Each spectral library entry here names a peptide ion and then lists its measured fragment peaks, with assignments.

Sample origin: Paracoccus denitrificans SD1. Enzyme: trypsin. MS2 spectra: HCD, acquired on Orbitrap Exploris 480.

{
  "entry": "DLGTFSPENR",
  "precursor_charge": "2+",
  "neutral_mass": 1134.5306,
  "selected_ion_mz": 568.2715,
  "ions": [[201.123,1.000,"a2"],[907.426,0.449,"y8"],[602.289,0.442,"y5"],[749.357,0.442,"y6"],[229.118,0.327,"b2"],[515.257,0.316,"y4"],[889.414,0.130,"y8-H2O"],[850.404,0.125,"y7"],[286.140,0.122,"b3"],[445.211,0.117,"y8-H2O++"],[86.097,0.117,"imm L/I"],[289.162,0.110,"y2"],[120.081,0.102,"imm F"],[369.176,0.076,"b4-H2O"],[258.132,0.067],[387.188,0.064,"b4"],[159.076,0.064,"int GT"],[175.119,0.063,"y1"],[288.135,0.046],[131.082,0.041,"int GT-CO"],[498.231,0.037,"y4-NH3"],[183.113,0.033],[221.128,0.033],[585.266,0.031,"y5-NH3"],[127.087,0.030],[113.071,0.029],[88.040,0.028,"a1"],[559.267,0.026,"prec-H2O++"],[341.181,0.026],[342.168,0.026],[488.250,0.025],[260.139,0.024],[141.102,0.024],[97.361,0.023],[375.167,0.023],[84.081,0.023],[83.262,0.023],[300.156,0.022],[100.826,0.021],[436.205,0.021],[254.150,0.021],[166.114,0.019],[732.337,0.018,"y6-NH3"],[156.102,0.018],[651.998,0.017],[584.275,0.011,"y5-H2O"],[235.107,0.011,"int FS"],[138.055,0.010],[416.700,0.010,"y7-H2O++"],[268.129,0.010,"b3-H2O"]]
}
Est. probability: 0.99

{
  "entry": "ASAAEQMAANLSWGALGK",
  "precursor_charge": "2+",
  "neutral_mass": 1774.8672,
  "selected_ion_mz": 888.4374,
  "ions": [[1087.589,1.000,"y11"],[1016.551,0.708,"y10"],[1218.629,0.598,"y12"],[718.388,0.478,"y7"],[212.103,0.474,"b3-H2O"],[445.277,0.376,"y5"],[204.134,0.370,"y2"],[230.113,0.356,"b3"],[945.516,0.346,"y9"],[1346.680,0.323,"y13"],[631.358,0.322,"y6"],[201.087,0.307,"int AE"],[1475.746,0.273],[301.150,0.268,"b4"],[1009.586,0.261],[317.219,0.242,"y3"],[831.482,0.218],[920.492,0.208],[1276.698,0.199],[689.290,0.172,"b7"],[430.194,0.171,"b5"],[341.145,0.168],[1329.675,0.167],[1019.568,0.166],[175.119,0.155],[272.124,0.147,"int AAE"],[136.076,0.143],[329.146,0.141,"int AEQ"],[558.252,0.140,"b6"],[258.108,0.135,"int EQ"],[284.196,0.135],[878.933,0.126],[359.157,0.123,"int SAAE"],[540.238,0.122,"b6-H2O"],[199.180,0.118],[1189.637,0.115],[129.102,0.113,"y1-H2O"],[412.180,0.112,"b5-H2O"],[388.255,0.102,"y4"],[1458.708,0.102,"y14-NH3"],[159.076,0.100,"b2"],[273.158,0.096,"a4"],[1095.497,0.095],[147.113,0.062,"y1"],[671.282,0.061,"b7-H2O"],[402.192,0.061],[1237.604,0.060],[1010.575,0.060],[242.151,0.058,"int GAL"],[1020.558,0.058],[1350.675,0.057],[469.203,0.057],[173.092,0.057,"int AE-CO"],[240.098,0.057,"int EQ-H2O"],[1154.050,0.055],[789.364,0.053],[185.128,0.052,"int AL"],[282.145,0.051],[664.842,0.051,"y13-H2O++"],[1006.447,0.051],[195.089,0.050],[1058.505,0.050],[742.328,0.049],[1005.445,0.048]]
}
Est. probability: 0.99

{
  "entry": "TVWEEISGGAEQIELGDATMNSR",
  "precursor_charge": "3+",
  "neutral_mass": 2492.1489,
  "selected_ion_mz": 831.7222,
  "ions": [[851.366,1.000,"y8"],[1093.494,0.481,"y10"],[964.451,0.434,"y9"],[679.316,0.300,"y6"],[608.280,0.245,"y5"],[645.287,0.237,"b5"],[794.342,0.228,"y7"],[173.128,0.221,"a2"],[262.151,0.186,"y2"],[507.235,0.180,"y4"],[758.368,0.164,"b6"],[445.170,0.156,"int WEE"],[201.123,0.149,"b2"],[243.133,0.143,"int EI"],[316.128,0.132,"int WE"],[627.275,0.126,"b5-H2O"],[1206.561,0.115,"y11"],[530.215,0.114],[402.162,0.112],[1030.482,0.111,"b10"],[772.344,0.110],[1148.577,0.103],[959.441,0.097,"b9"],[643.307,0.096],[1075.497,0.094,"y10-H2O"],[175.119,0.088,"y1"],[516.246,0.088,"b4"],[1207.579,0.087],[845.399,0.080,"b7"],[258.108,0.079,"int EQ"],[387.201,0.078,"b3"],[1087.473,0.074],[215.139,0.074,"int EI-CO"],[201.087,0.074,"int AE"],[1288.589,0.070,"b12 isotope"],[558.253,0.069,"int WEEI"],[213.160,0.068],[740.361,0.067,"b6-H2O"],[885.422,0.066],[1287.575,0.066,"b12"],[1076.477,0.062,"y10-NH3"],[240.097,0.061,"int EQ-H2O"],[376.195,0.061,"y3"],[1159.534,0.060,"b11"],[197.128,0.038],[1088.490,0.035],[644.300,0.035],[173.092,0.033,"int AT"],[1141.517,0.031,"b11-H2O"],[371.192,0.031,"int EQI"],[315.130,0.031,"int GGAE"],[1160.523,0.030],[626.285,0.030],[815.385,0.030],[508.232,0.030],[1266.660,0.029],[961.441,0.029],[701.340,0.029],[803.424,0.029],[833.359,0.028,"y8-H2O"],[874.443,0.028],[286.176,0.027],[211.143,0.027],[185.165,0.027]]
}
Est. probability: 0.99

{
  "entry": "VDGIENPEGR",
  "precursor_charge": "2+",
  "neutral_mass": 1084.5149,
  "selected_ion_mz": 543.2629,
  "ions": [[701.320,1.000,"y6"],[86.097,0.928,"imm L/I"],[871.429,0.786,"y8"],[110.072,0.763],[272.124,0.740,"b3"],[171.149,0.686],[572.278,0.521,"y5"],[458.235,0.507,"y4"],[215.103,0.500,"b2"],[147.113,0.462],[621.328,0.419],[986.450,0.416,"y9"],[129.102,0.369],[187.108,0.358,"a2"],[339.203,0.349],[143.118,0.338,"int GI-CO"],[169.097,0.336],[429.726,0.313],[84.081,0.290],[232.141,0.264,"y2"],[97.364,0.245],[175.119,0.220,"y1"],[690.351,0.206],[564.783,0.202],[130.086,0.198],[199.143,0.197],[357.213,0.196],[195.088,0.163],[171.112,0.161,"int GI"],[136.075,0.147],[102.056,0.124,"imm E"],[478.745,0.093],[858.433,0.090],[240.134,0.084],[680.331,0.082],[529.267,0.082],[199.180,0.081],[258.145,0.081],[683.303,0.077,"y6-H2O"],[120.081,0.077],[141.102,0.075],[303.204,0.071],[532.283,0.070],[814.407,0.068,"y7"],[949.466,0.067],[226.118,0.067],[185.164,0.067],[158.093,0.061,"y1-NH3"],[415.180,0.060,"int DGIE"],[670.863,0.054],[811.379,0.054],[762.394,0.050],[104.054,0.046],[159.076,0.045],[389.722,0.039],[201.759,0.038],[167.437,0.038],[96.826,0.037],[244.316,0.037],[87.900,0.036]]
}
Est. probability: 0.99

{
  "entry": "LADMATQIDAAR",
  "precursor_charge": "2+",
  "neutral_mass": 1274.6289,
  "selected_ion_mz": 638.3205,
  "ions": [[599.315,1.000],[143.118,0.743],[300.155,0.720,"b3"],[235.108,0.709],[774.409,0.693,"y7"],[542.304,0.680],[784.430,0.629],[845.447,0.609,"y8"],[471.268,0.602],[855.468,0.529],[655.388,0.524],[1091.517,0.484,"y10"],[175.119,0.469,"y1"],[157.133,0.468,"a2"],[1105.512,0.407],[185.128,0.367,"b2"],[171.113,0.365],[136.076,0.356],[129.102,0.346],[263.103,0.342],[1013.538,0.277],[272.172,0.266],[673.361,0.238,"y6"],[976.484,0.224,"y9"],[523.308,0.215],[1104.498,0.202],[320.125,0.197],[394.122,0.171],[317.192,0.166,"y3"],[545.303,0.165,"y5"],[318.112,0.151,"int ADM"],[432.219,0.147,"y4"],[1162.539,0.143],[712.394,0.141],[875.459,0.133],[120.081,0.128],[403.161,0.121],[247.074,0.117],[956.509,0.116],[401.214,0.114],[110.071,0.112],[421.169,0.098],[159.076,0.098],[147.112,0.098],[827.431,0.091,"y8-H2O"],[710.390,0.090],[454.236,0.089],[465.160,0.087],[104.053,0.085,"imm M"],[97.363,0.056],[355.197,0.055],[620.316,0.055],[525.268,0.054],[989.480,0.053],[219.079,0.053],[874.441,0.053],[549.232,0.053],[389.148,0.053,"int ADMA"],[185.164,0.053],[1033.579,0.049],[246.156,0.049,"y2"],[582.298,0.048],[114.043,0.047],[414.222,0.046,"y8-H2O++"]]
}
Est. probability: 0.99

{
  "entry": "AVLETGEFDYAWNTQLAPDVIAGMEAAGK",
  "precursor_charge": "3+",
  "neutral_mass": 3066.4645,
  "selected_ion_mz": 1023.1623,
  "ions": [[1158.582,1.000,"y12"],[1229.620,0.340,"y13"],[734.350,0.294,"y8"],[663.312,0.202,"y7"],[847.432,0.202],[1342.704,0.172,"y14"],[1196.549,0.138,"b11"],[579.795,0.130,"y12++"],[312.155,0.128,"int PDV"],[213.087,0.119,"int PD"],[284.196,0.099,"b3"],[243.134,0.088,"int LE"],[413.239,0.083,"b4"],[946.505,0.080,"y10"],[496.276,0.080,"b5-H2O"],[1125.516,0.071,"b10"],[955.450,0.070],[230.113,0.061,"int TQ"],[301.129,0.061,"int WN"],[700.352,0.060,"b7"],[346.208,0.059,"y4"],[475.250,0.059,"y5"],[1382.616,0.059,"b12"],[1026.446,0.058],[813.378,0.051],[1061.531,0.050,"y11"],[514.287,0.049,"b5"],[275.171,0.049,"y3"],[425.240,0.048,"int PDVI"],[884.422,0.048],[1178.527,0.047,"b11-H2O"],[962.445,0.045,"b9"],[383.193,0.044,"int APDV"],[799.360,0.044],[790.355,0.043],[606.292,0.043,"y6"],[530.241,0.042],[615.319,0.041,"y13++"],[1140.559,0.041],[216.098,0.040,"int NT"],[344.149,0.040],[457.239,0.036,"y5-H2O"],[242.150,0.035,"int QL"],[343.199,0.034,"int TQL"],[1084.419,0.033],[468.282,0.033],[1008.431,0.032],[1453.726,0.032,"y15-NH3"],[1571.804,0.031,"y16"],[385.244,0.029,"a4"],[682.339,0.029,"b7-H2O"],[1239.657,0.029],[601.278,0.028],[215.139,0.028,"int LE-CO"],[714.340,0.028],[1015.503,0.028],[1185.492,0.027],[784.312,0.026],[1470.763,0.025,"y15"],[553.297,0.025,"b6-H2O"],[402.177,0.024,"int WNT"],[313.188,0.024,"int QLA"],[258.123,0.023,"int AW"],[1107.501,0.023,"b10-H2O"]]
}
Est. probability: 0.99